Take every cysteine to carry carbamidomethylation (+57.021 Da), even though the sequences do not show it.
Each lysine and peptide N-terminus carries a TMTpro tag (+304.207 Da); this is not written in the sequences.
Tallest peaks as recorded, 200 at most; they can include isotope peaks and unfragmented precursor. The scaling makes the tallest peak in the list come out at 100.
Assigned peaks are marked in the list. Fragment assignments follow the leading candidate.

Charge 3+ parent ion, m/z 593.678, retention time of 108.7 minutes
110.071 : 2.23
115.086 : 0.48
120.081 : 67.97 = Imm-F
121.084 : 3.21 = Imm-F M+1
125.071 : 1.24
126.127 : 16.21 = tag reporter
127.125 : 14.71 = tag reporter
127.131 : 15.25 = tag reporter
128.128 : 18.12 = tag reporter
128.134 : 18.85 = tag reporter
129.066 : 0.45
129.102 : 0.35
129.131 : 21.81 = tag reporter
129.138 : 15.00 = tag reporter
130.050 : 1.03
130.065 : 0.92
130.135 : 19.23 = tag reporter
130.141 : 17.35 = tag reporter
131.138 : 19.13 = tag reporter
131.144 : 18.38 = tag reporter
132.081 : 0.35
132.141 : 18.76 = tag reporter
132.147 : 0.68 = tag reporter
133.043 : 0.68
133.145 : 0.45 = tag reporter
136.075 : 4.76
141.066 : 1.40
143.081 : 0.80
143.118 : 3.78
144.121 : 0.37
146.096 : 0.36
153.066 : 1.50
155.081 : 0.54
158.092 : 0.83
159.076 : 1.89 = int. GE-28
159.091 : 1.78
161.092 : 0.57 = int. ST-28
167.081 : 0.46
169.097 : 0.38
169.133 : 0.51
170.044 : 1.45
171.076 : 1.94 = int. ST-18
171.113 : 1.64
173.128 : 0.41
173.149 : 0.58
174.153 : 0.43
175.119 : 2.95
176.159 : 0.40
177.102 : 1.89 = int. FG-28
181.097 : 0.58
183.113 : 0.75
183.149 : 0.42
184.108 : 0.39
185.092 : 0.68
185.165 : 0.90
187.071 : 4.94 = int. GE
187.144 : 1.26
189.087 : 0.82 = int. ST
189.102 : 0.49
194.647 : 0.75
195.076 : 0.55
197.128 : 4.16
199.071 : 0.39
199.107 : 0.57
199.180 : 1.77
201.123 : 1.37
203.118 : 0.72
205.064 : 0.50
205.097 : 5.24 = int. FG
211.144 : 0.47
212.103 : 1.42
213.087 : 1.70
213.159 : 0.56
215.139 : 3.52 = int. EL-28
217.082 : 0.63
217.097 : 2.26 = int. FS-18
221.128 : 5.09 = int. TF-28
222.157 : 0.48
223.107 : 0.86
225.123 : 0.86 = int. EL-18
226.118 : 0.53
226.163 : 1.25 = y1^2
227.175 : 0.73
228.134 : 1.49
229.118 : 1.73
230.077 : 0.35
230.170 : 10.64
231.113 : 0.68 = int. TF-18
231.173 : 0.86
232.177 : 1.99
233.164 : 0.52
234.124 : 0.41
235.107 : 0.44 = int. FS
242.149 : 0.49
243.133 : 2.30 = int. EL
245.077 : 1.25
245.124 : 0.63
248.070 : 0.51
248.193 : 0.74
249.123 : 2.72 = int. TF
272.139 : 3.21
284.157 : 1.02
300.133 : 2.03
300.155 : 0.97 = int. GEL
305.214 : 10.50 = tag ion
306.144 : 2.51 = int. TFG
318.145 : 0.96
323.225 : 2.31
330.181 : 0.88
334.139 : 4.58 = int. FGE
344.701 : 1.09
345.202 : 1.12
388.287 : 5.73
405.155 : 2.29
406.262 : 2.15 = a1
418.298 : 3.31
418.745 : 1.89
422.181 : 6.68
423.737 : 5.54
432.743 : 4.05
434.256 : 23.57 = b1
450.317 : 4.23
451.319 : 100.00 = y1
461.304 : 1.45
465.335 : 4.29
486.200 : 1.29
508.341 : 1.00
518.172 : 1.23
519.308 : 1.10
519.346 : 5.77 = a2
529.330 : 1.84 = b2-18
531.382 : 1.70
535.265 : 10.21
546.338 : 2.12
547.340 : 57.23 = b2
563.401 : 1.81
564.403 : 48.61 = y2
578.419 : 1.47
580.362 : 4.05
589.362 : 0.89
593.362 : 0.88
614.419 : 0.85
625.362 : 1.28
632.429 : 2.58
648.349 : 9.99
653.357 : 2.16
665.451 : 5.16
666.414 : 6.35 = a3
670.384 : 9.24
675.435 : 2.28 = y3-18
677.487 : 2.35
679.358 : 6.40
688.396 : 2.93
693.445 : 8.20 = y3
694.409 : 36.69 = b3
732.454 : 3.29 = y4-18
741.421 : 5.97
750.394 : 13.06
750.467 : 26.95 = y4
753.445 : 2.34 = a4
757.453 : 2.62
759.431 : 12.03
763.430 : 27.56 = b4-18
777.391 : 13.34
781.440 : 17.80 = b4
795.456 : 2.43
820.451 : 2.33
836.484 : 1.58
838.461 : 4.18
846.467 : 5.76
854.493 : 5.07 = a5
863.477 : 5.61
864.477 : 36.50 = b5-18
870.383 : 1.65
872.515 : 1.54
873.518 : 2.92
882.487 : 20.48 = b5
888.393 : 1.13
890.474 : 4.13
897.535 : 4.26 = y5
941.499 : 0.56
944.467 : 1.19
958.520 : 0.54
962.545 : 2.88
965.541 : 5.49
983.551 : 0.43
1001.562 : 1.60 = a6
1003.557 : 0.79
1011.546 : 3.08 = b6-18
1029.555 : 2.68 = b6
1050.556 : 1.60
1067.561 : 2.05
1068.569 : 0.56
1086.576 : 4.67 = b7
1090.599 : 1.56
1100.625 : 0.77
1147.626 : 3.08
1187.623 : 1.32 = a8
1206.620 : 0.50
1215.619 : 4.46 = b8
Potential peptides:
1. ELFSTFGELK (prob. 0.99)
Modifications: only the fixed ones; Bonds covered: 9 of 9; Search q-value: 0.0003; Protein: Probable RNA-binding protein 19 (Rbm19, Q8R3C6); Position in protein: 842-851; Neutral mass: 1778.012 Da; Residues the ladder does not order: none

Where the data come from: Source species: Mus musculus. Conditions of this sample: material: chondrocytes; extract: total protein (unenriched); fraction: 01. Proteins were proteolysed with trypsin. What were the spectra measured on? Orbitrap Fusion Lumos.